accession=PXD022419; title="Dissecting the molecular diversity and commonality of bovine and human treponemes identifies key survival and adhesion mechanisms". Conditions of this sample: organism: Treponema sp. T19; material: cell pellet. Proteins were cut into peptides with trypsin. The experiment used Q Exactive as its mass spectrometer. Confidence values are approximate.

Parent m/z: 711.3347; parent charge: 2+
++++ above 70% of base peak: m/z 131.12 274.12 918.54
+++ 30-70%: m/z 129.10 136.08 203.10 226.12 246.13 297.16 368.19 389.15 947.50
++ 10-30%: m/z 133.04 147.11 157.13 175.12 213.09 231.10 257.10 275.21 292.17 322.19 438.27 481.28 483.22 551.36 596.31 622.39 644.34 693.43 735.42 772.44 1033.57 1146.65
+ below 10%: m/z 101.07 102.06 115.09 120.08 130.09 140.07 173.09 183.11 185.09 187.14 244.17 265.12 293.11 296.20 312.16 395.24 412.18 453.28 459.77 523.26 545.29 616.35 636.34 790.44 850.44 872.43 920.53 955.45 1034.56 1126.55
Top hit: TEEDPDVLNAYR [99%]
Chemical formula: C60H92N16O24
Calculated monoisotopic mass: 1420.6470 Da
Share of listed intensity explained: 18%
Cleavages seen: 6 of 11
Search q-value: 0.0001
Interpreted peaks: 175.12 y1; 523.26 y4; 735.42 y6; 850.44 y7; 947.50 y8; 231.10 b2; 213.09 b2-H2O; 203.10 a2; 102.06 imm E; 136.08 imm Y